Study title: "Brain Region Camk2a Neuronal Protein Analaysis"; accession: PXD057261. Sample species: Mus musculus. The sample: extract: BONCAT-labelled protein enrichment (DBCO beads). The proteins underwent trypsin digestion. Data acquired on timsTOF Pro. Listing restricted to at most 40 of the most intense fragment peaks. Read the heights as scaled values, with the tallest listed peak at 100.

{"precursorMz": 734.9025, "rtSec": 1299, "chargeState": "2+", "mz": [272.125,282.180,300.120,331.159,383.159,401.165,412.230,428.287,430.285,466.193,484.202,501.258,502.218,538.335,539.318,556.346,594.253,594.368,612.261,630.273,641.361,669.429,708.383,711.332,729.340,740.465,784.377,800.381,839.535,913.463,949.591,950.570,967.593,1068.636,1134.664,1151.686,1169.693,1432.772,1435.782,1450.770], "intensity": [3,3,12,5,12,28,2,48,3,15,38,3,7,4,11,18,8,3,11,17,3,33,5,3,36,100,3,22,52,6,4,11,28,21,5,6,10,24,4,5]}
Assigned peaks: y4 = 428.287; y5 +Q = 556.346; y6 +L = 669.429; y7 +A = 740.465; y8 +V = 839.535; y9 +Q = 967.593; y10 +T = 1068.636; y11 +T = 1169.693; b3 +[Formyl]-GDV = 300.120; b4 +T = 401.165; b5 +T = 502.218; b6 +Q = 630.273; b7 +V = 729.340; b8 +A = 800.381; b9 +L = 913.463; y5-NH3 = 539.318; y9-NH3 = 950.570; y11-H2O = 1151.686; b4-H2O = 383.159; b5-H2O = 484.202; b6-H2O = 612.261; b7-H2O = 711.332; a3 = 272.125; int PAL = 282.180; int TTQ = 331.159
Rank 1: [Formyl]-GDVTTQVALQPALK (0.90)
Molecular formula: C64H109N17O22
Mass error: -1.9 ppm
Bond coverage: 8 of 13
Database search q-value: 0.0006
Species: Mus musculus
Neutral mass: 1467.790 Da
Order not fixed by the main ion series: G1-V3, P11-K14